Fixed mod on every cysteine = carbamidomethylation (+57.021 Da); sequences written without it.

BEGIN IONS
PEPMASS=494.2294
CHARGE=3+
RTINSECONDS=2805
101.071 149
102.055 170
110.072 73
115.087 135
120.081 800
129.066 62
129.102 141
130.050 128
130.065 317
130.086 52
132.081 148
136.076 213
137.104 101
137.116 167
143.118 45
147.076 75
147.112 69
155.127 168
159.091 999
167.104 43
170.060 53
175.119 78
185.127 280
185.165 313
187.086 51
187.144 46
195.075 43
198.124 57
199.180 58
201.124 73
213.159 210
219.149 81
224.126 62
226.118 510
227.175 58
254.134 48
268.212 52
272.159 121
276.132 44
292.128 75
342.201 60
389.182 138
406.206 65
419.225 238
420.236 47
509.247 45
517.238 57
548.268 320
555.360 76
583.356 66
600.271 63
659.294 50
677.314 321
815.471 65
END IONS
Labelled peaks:
185.127,y1 +R[Label:13C(6)15N(4)]
272.159,y2 +S
419.225,y3 +F
548.268,y4 +E
677.314,y5 +E
226.118,b2 +PQ
389.182,b3 +Y
517.238,b4 +Q
659.294,y5-H2O
600.271,b5-H2O
198.124,a2
292.128,int QY
101.071,imm. Q
102.055,imm. E
120.081,imm. F
136.076,imm. Y
159.091,imm. W
Assignment: PQYQTWEEFSR[Label:13C(6)15N(4)] - 0.99
Molecular formula: C61[13C]6H91N13[15N]4O21; Theoretical neutral mass: 1479.6658 Da; Explained intensity: 57%; Source protein: Signal recognition particle 9 kDa protein (SRP9, P49458); Stretches of unproven order: P1-Q2, T5-W6

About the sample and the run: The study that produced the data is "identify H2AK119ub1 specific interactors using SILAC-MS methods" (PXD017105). The specimen is from Homo sapiens. Conditions of this sample: strain: HEK293T; material: nuclear extract pull-down; extract: mononucleosome pull-down, in-gel digest; bait: H2AK119ub1 mononucleosome and unmodified H2A mononucleosome mixed. Protein digestion was performed with trypsin. Acquisition details: instrument Q Exactive, fragmentation HCD.